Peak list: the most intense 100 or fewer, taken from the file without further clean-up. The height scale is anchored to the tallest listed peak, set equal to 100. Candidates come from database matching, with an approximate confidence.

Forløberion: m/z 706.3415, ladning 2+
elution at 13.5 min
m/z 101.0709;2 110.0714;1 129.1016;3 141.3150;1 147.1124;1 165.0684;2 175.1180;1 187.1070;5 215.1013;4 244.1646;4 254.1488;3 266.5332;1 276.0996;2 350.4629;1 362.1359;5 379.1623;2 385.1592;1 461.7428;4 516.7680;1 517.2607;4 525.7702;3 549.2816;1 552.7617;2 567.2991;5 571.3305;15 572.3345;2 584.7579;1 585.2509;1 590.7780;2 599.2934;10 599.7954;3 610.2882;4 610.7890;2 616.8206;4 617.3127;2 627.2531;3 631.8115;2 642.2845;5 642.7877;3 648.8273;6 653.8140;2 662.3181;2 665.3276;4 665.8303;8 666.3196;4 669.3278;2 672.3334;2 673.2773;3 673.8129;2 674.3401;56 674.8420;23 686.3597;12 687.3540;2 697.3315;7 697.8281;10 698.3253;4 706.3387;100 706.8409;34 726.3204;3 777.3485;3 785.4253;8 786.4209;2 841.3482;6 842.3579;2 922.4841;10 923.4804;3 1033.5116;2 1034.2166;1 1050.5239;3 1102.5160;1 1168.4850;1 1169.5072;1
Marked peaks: 101.07 imm. Q; 110.07 imm. H; 129.10 y1-H2O+; 147.11 y1+; 187.11 a2+; 215.10 b2+; 244.16 y2+; 276.10 int. M[+15.9949]Q; 362.14 b3+; 461.74 y8++; 516.77 y9-H2O++; 517.26 y9-NH3++; 525.77 y9++; 571.33 y5+; 572.33 y5+ isotope; 584.76 b10++; 590.78 y10-NH3++; 599.29 y10++; 599.80 y10++ isotope; 627.25 b5+; 648.83 y11++; 669.33 y6-NH3+; 674.34 p-CH4SO++; 674.84 p-CH4SO++ isotope; 686.36 y6+; 697.33 p-H2O++; 697.83 p-NH3++; 698.33 a6+; 706.34 p++; 706.84 p++ isotope; 726.32 b6+; 777.35 b7-CH4SO+; 785.43 y7+; 841.35 b7+; 842.36 b7+ isotope; 922.48 y8+; 923.48 y8+ isotope; 1033.51 y9-NH3+; 1050.52 y9+
First choice: DVM[+15.9949]QHVDGNRPK [high, 99%]
Elemental formula: C57H94N20O20S
Calculated mass: 1410.6674 Da
Precursor mass error: +0.7 ppm
Bonds covered: 9 of 11
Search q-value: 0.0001
Stretches of unproven order: G8-R10

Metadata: Taxon: Marchantia polymorpha. Conditions of this sample: run type: fraction series; material: thallus with rhizoids; pooled conditions: Tak-1, Tak-2, Mpfer-1, Mpmri-1; extract: strong cation exchange fractionation; fraction: SCX fraction 7. Enzyme used for proteolysis: trypsin. Acquired on Q Exactive Plus with HCD.